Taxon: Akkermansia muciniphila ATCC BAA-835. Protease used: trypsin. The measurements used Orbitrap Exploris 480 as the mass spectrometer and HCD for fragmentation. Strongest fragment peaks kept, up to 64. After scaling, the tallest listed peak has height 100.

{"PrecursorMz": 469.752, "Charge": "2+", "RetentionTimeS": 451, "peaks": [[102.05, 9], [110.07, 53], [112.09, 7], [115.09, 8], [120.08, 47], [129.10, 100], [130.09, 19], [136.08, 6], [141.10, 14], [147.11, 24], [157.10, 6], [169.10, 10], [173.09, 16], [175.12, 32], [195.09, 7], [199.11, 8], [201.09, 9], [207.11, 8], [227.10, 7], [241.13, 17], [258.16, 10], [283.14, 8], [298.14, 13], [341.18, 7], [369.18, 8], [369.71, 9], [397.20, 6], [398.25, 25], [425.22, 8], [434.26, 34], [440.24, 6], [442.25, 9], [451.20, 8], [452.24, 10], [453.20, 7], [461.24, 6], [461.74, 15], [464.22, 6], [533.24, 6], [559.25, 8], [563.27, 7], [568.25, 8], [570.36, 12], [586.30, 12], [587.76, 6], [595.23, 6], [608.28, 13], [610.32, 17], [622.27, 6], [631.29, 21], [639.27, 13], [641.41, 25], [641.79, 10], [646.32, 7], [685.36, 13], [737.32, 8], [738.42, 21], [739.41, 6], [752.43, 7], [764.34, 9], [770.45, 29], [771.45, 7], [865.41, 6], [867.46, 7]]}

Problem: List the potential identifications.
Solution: AEKNTFTK
Confidence: confident

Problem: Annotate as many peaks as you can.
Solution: 129.10 y1-H2O, 120.08 Imm-F, 147.11 y1, 738.42 y6, 130.09 y1-NH3, 610.32 y5, 173.09 a2, 369.71 y6²⁺, 102.05 Imm-E, 201.09 b2, 425.22 b4-H2O, 867.46 y7, 464.22 internal NTFT, 461.24 precursor-NH3²⁺

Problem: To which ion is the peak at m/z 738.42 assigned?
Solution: m/z 738.42 is assigned as y6, that is, the last 6 residues (KNTFTK), charge 1+.

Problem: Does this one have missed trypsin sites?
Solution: Missed cleavages: 1; C-terminal to K3.

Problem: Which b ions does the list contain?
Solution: b2.

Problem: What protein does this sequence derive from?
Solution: Alpha-1,3-galactosidase A (glaA, B2UL12), residues 575 to 582.